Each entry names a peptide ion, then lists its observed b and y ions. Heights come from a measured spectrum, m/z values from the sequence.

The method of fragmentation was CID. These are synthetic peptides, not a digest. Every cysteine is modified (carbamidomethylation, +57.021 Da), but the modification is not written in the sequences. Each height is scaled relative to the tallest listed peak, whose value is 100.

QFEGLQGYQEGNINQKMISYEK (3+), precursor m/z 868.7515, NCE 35
276.134, 1 [b2]
405.177, 1 [b3]
439.219, 2 [y3]
526.251, 8 [y4]
570.790, 4 [y9²⁺]
575.282, 1 [b5]
627.332, 4 [y10²⁺]
639.335, 4 [y5]
684.353, 2 [y11²⁺]
703.341, 2 [b6]
712.864, 16 [y12²⁺]
770.375, 5 [y6]
777.385, 13 [y13²⁺]
841.414, 18 [y14²⁺]
898.470, 2 [y7]
923.426, 13 [b8]
951.457, 100 [y16²⁺]
1015.486, 65 [y17²⁺]
1026.529, 2 [y8]
1072.028, 8 [y18²⁺]
1100.539, 33 [y19²⁺]
1140.572, 5 [y9]
1165.060, 40 [y20²⁺]
1229.571, 3 [b21²⁺]
1238.594, 2 [y21²⁺]

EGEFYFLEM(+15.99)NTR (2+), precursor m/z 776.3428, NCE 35
276.167, 3 [y2]
316.114, 4 [b3]
390.210, 10 [y3]
463.182, 4 [b4]
463.724, 1 [y7²⁺]
537.245, 29 [y4]
545.255, 5 [y8²⁺]
618.790, 9 [y9²⁺]
626.246, 34 [b5]
666.288, 67 [y5]
683.311, 5 [y10²⁺]
779.372, 1 [y6]
886.398, 15 [b7]
926.440, 100 [y7]
1015.441, 10 [b8]
1089.503, 38 [y8]
1162.476, 6 [b9]
1236.572, 11 [y9]
1276.519, 3 [b10]
1377.567, 3 [b11]

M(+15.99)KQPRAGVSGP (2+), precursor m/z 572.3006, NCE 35
173.092, 2 [y2]
260.124, 5 [y3]
276.138, 24 [b2]
322.180, 2 [y7²⁺]
404.196, 40 [b3]
416.214, 1 [y5]
442.742, 8 [b8²⁺]
486.258, 17 [b9²⁺]
487.251, 4 [y6]
498.783, 3 [y10²⁺]
501.249, 3 [b4]
514.769, 40 [b10²⁺]
643.352, 3 [y7]
657.350, 2 [b5]
728.387, 3 [b6]
740.405, 100 [y8]
785.409, 2 [b7]
868.464, 22 [y9]
884.477, 19 [b8]
971.509, 3 [b9]
1028.531, 4 [b10]

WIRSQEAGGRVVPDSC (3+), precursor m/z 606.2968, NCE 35
179.048, 1 [y1]
266.081, 2 [y2]
478.160, 36 [y4]
571.297, 2 [b10²⁺]
577.229, 2 [y5]
620.831, 5 [b11²⁺]
670.365, 91 [b12²⁺]
671.362, 100 [b5]
718.891, 3 [b13²⁺]
776.405, 13 [b14²⁺]
819.921, 28 [b15²⁺]

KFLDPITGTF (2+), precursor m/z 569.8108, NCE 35
166.086, 11 [y1]
267.134, 11 [y2]
276.171, 2 [b2]
324.155, 11 [y3]
389.255, 22 [b3]
408.237, 8 [b7²⁺]
425.203, 36 [y4]
487.271, 100 [b9²⁺]
504.282, 80 [b4]
538.287, 5 [y5]
635.340, 74 [y6]
714.419, 83 [b6]
750.367, 27 [y7]
815.466, 40 [b7]
863.451, 3 [y8]
872.488, 16 [b8]
973.535, 67 [b9]

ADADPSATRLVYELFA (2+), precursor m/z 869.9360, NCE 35
350.207, 3 [y3]
373.135, 2 [b4]
479.250, 3 [y4]
557.220, 2 [b6]
591.830, 2 [y10²⁺]
628.257, 2 [b7]
630.815, 1 [b12²⁺]
635.346, 2 [y11²⁺]
642.313, 7 [y5]
683.872, 9 [y12²⁺]
695.336, 25 [b13²⁺]
729.305, 4 [b8]
741.382, 4 [y6]
751.878, 72 [b14²⁺]
776.904, 5 [y14²⁺]
825.412, 100 [b15²⁺]
834.417, 6 [y15²⁺]
854.466, 7 [y7]
885.406, 2 [b9]
998.490, 4 [b10]
1010.567, 2 [y8]
1097.559, 20 [b11]
1111.615, 4 [y9]
1182.652, 2 [y10]
1260.622, 8 [b12]
1269.684, 1 [y11]
1366.737, 4 [y12]
1389.664, 7 [b13]
1502.749, 7 [b14]

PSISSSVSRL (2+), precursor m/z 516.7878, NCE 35
185.092, 11 [b2]
281.171, 2 [y5²⁺]
288.203, 22 [y2]
298.176, 9 [b3]
368.203, 6 [y7²⁺]
375.235, 12 [y3]
385.208, 43 [b4]
424.745, 1 [y8²⁺]
451.241, 100 [b9²⁺]
468.261, 2 [y9²⁺]
472.240, 10 [b5]
474.303, 12 [y4]
559.272, 8 [b6]
561.336, 19 [y5]
648.367, 32 [y6]
658.341, 3 [b7]
735.400, 55 [y7]
745.373, 2 [b8]
848.484, 27 [y8]
901.474, 7 [b9]
935.516, 13 [y9]

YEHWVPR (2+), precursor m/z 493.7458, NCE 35
175.119, 2 [y1]
272.172, 12 [y2]
293.113, 3 [b2]
347.693, 100 [y5²⁺]
371.240, 19 [y3]
412.214, 9 [y6²⁺]
430.172, 17 [b3]
557.319, 43 [y4]
616.251, 5 [b4]
694.378, 15 [y5]
715.320, 7 [b5]

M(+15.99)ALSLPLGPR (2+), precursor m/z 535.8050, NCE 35
219.080, 27 [b2]
272.172, 2 [y2]
329.193, 9 [y3]
332.164, 48 [b3]
419.196, 14 [b4]
442.277, 2 [y4]
539.330, 2 [y5]
652.414, 27 [y6]
739.446, 100 [y7]
742.417, 3 [b7]
852.530, 37 [y8]
923.567, 3 [y9]